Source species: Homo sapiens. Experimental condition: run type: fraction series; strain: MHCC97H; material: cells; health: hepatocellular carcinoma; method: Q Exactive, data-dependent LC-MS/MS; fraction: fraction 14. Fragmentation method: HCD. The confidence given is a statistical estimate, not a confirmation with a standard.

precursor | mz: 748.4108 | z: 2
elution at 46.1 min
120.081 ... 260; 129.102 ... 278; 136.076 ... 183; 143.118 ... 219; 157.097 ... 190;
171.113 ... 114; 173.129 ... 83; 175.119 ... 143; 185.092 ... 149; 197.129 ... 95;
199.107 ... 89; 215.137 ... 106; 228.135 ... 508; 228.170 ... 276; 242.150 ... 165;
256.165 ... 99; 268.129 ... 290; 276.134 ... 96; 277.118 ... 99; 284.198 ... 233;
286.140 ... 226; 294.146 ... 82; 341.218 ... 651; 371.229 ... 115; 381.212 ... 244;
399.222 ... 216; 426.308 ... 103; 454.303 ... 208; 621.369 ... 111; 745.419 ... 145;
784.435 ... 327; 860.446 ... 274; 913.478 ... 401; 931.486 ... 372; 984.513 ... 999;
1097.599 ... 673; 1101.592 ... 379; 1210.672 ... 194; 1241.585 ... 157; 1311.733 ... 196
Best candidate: SPTLLAEYAYVLR
Est. probability: 0.99
Elemental formula: C70H110N16O20
Mass error: -0.8 ppm
Share of listed intensity explained: 50%
Species: Homo sapiens
Observed mass: 1494.807 Da
Order not shown by the fragments: S1-P2, A9-L12
Assignments: 136.076 Y immonium, 157.097 a2, 171.113 internal-PT-28, 175.119 y1, 185.092 b2, 197.129 internal-TL-18, 199.107 internal-PT, 215.137 internal-TL, 268.129 b3-18, 286.140 b3, 371.229 a4, 381.212 b4-18, 399.222 b4, 621.369 y5, 784.435 y6, 913.478 y7, 984.513 y8, 1097.599 y9, 1311.733 y11